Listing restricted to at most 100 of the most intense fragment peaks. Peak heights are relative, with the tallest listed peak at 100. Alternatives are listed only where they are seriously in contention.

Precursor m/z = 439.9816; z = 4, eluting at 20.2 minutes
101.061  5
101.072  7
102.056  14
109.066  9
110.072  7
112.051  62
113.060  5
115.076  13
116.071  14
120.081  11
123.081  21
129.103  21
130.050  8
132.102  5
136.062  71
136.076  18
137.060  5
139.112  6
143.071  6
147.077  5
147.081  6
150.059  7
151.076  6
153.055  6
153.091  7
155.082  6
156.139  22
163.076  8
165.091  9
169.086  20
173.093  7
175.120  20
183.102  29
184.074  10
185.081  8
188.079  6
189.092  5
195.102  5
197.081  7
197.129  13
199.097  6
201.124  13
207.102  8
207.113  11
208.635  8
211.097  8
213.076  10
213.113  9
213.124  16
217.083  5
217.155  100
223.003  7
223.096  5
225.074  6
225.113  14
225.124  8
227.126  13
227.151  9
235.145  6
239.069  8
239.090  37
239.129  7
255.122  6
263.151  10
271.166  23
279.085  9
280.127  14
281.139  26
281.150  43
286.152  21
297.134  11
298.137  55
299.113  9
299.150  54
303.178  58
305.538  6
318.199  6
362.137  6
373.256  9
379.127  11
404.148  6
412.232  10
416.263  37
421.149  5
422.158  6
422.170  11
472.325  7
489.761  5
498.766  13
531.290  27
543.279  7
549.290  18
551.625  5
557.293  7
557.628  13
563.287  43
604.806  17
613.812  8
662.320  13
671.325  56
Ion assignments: y2 at 303.178; b12++ at 671.325; b10++ at 563.287; y3 at 416.263; y4 at 531.290; y2-NH3 at 286.152; y1 at 175.120; b11-H2O++ at 604.806; imm E at 102.056; b12-H2O++ at 662.320; b9++ at 498.766; y14+++ 13C at 557.628; b4-NH3++ at 213.113; b11++ at 613.812; y3++ at 208.635; imm Q at 101.072; y14+++ at 557.293; b9-H2O++ at 489.761
Suggested sequence: SPRTPDRVSETDIQR - very strong, 99%
Modified residues: none; Molecular formula: C71H121N25O27; Precursor mass error: +6.2 ppm; Share of listed intensity explained: 25%; Source protein: Neuroendocrine protein 7B2 (Scg5, P12961); Location: 28-42; Measured neutral mass: 1755.897 Da; Residues whose order the peaks leave open: P2-S9

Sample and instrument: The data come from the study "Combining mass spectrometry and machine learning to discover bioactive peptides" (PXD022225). The material is from Mus musculus. Sample conditions: material: brain; strain: C57BL/KS; genotype: Lepr db/+; health: lean control; time: age 15 weeks. No enzymatic digestion preceded the measurement of these peptides. The spectra were recorded with HCD fragmentation.